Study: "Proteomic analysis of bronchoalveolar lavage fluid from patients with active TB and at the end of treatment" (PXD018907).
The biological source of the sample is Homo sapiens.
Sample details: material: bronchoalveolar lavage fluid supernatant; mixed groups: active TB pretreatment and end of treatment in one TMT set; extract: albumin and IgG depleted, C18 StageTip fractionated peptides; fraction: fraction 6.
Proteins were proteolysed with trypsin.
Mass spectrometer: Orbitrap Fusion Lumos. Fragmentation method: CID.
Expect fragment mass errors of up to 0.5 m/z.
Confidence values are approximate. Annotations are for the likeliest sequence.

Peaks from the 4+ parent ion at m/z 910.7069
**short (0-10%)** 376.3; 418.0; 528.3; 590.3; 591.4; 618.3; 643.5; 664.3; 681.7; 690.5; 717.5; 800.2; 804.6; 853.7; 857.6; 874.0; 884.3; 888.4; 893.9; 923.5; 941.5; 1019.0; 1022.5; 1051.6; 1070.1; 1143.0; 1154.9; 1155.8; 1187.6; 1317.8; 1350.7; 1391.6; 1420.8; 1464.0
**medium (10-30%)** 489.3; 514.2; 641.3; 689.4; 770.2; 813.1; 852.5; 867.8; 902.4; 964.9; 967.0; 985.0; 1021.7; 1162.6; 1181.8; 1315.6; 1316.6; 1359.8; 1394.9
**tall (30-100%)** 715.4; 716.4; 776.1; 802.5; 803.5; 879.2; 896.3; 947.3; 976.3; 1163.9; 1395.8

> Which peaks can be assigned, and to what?
y1 = 376.3, y2 = 489.3, b4 = 590.3, y3 = 618.3, y15(3+) = 643.5, b5 = 689.4, b5+i = 690.5, y4 = 715.4, y4+i = 716.4, y18(3+) = 776.1, b6 = 802.5, b6+i = 803.5, y5 = 852.5, y13(2+) = 867.8, y14(2+) = 896.3, y6 = 923.5, y15(2+) = 964.9, y16(2+) = 1021.7, b19(2+) = 1143.0, b10 = 1187.6, b11 = 1315.6, b11+i = 1316.6, b24(2+) = 1394.9

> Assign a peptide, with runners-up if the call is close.
[+229.1629]-SVSSVLPGC[+57.0215]AQPWNHGETFTC[+57.0215]TAAHPELK[+229.1629]
Estimated probability: 0.99
Lower-ranked matches: none found

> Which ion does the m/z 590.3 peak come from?
The ion b4 accounts for m/z 590.3: the first 4 residues (SVSS), charge 1+.

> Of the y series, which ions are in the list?
y1, y2, y3, y4, y5, y6, y13, y14, y15, y16 and y18.

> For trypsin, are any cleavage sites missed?
Missed cleavages: none.